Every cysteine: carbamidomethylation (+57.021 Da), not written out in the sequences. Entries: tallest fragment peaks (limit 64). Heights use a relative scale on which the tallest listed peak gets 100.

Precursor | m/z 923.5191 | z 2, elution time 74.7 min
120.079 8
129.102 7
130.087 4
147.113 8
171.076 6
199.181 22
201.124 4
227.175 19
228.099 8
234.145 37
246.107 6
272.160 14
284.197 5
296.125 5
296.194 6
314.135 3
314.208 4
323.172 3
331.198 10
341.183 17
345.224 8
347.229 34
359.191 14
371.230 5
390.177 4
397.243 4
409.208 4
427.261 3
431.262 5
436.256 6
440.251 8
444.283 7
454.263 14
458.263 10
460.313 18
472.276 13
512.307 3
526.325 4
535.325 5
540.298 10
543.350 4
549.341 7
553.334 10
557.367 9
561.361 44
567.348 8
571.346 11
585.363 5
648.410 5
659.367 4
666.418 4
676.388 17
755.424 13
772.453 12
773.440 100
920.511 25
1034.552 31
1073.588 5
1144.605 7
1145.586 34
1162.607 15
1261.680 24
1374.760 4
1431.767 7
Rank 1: LLSTGLVQNFPN[Deamidated]TIISK
Match confidence: 99%
Source protein: Merozoite surface protein 1 (MSP1, Q8I0U8) | Measured neutral mass: 1845.024 Da | Order not shown by the fragments: T4-G5
Fragment ions: imm(F) = 120.079, y1-H2O = 129.102, y1-NH3 = 130.087, y1 = 147.113, a2 = 199.181, LS internal = 201.124, b2 = 227.175, STG-H2O internal = 228.099, y2 = 234.145, STG internal = 246.107, TGL internal = 272.160, PN[Deamidated]T-H2O internal = 296.125, b3-H2O = 296.194, PN[Deamidated]T internal = 314.135, b3 = 314.208, y3 = 347.229, LSTG internal = 359.191, TGLV internal = 371.230, QNF internal = 390.177, b4-H2O = 397.243, a5 = 444.283, b5-H2O = 454.263, y4 = 460.313, b5 = 472.276, y5-H2O = 543.350, a6 = 557.367, y5 = 561.361, b6-H2O = 567.348, b6 = 585.363, y6-NH3 = 659.367, b7-H2O = 666.418, y6 = 676.388, y7-H2O = 755.424, y7 = 773.440, y8 = 920.511, y9 = 1034.552, b10 = 1073.588, y10-H2O = 1144.605, y10-NH3 = 1145.586, y10 = 1162.607, y11 = 1261.680, y12 = 1374.760

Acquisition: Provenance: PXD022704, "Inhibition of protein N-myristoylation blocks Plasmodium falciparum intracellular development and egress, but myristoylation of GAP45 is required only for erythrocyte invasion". The sample was prepared from Plasmodium falciparum 3D7. Saponin-lysed parasites; YnMyr-labelled proteins clicked to AzTB biotin, neutravidin-enriched, reduced, alkylated, on-bead trypsin digested, StageTip desalted; nanoLC C18 50 cm, Q Exactive DDA HCD, label-free quantification. Sample conditions: strain: 3D7; material: schizont-stage parasites (saponin-lysed infected erythrocytes); treatment: vehicle (DMSO); time: 11 hours labelling, 34 to 45 hours post-invasion; medium: RPMI 1640 with Albumax II; extract: YnMyr-labelled proteins, neutravidin enriched. Protease used: trypsin. The mass spectrometer was Q Exactive.